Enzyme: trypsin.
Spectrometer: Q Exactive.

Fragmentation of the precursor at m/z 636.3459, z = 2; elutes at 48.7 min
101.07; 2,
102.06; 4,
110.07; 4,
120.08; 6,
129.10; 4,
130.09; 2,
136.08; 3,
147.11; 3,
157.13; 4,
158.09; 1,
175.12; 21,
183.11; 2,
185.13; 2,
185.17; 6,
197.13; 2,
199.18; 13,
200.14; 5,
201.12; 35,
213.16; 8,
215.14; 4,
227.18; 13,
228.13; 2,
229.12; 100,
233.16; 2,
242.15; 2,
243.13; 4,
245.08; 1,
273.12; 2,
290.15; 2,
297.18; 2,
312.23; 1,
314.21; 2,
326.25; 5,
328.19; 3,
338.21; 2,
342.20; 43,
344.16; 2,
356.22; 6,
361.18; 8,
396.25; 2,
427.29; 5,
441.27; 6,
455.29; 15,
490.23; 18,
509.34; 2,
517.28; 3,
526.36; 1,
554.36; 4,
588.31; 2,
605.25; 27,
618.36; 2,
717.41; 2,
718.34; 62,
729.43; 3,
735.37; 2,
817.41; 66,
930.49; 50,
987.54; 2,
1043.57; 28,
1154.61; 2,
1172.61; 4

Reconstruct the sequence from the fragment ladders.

The neutral mass of the precursor (m/z 636.3459, 2+) is 1270.677 Da.

For the y series, read from the C-terminus and start from water plus a proton (19.018):
y1 175.12: +156.10 = R
y2 290.15: +115.03 = D
y3 361.18: +71.03 = A
y4 490.23: +129.05 = E
y5 605.25: +115.02 = D
y6 718.34: +113.09 = L/I
y7 817.41: +99.07 = V
y8 930.49: +113.08 = L/I
y9 1043.57: +113.08 = L/I
y10 1172.61: +129.04 = E
Step from the final y ion to the whole peptide (MH+): 99.07 = V

b series, read from the N-terminus, beginning at a proton (1.007):
b2 229.12: +228.11 = maybe D + L/I, or E + V, or M + P; order not shown
b3 342.20: +113.08 = L/I
b4 455.29: +113.09 = L/I
b5 554.36: +99.07 = V

The matching sequence is VEILVLDEADR, which has a calculated mass of 1270.677 Da. The ladders do not distinguish L from I.

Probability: 0.99
Annotated peaks:
- 102.06: immonium E
- 158.09: y1-NH3
- 175.12: y1
- 185.17: int. LV-CO
- 199.18: int. IL-CO
- 201.12: a2
- 213.16: int. LV
- 215.14: int. EI-CO
- 227.18: int. IL
- 229.12: b2
- 243.13: int. EI
- 245.08: int. DE
- 273.12: y2-NH3
- 290.15: y2
- 314.21: a3
- 326.25: int. ILV
- 328.19: int. VLD
- 338.21: int. EIL-H2O
- 342.20: b3
- 344.16: y3-NH3
- 356.22: int. EIL
- 361.18: y3
- 427.29: a4
- 441.27: int. LVLD
- 455.29: b4
- 490.23: y4
- 526.36: a5
- 554.36: b5
- 605.25: y5
- 718.34: y6
- 817.41: y7
- 930.49: y8
- 1043.57: y9
- 1154.61: y10-H2O
- 1172.61: y10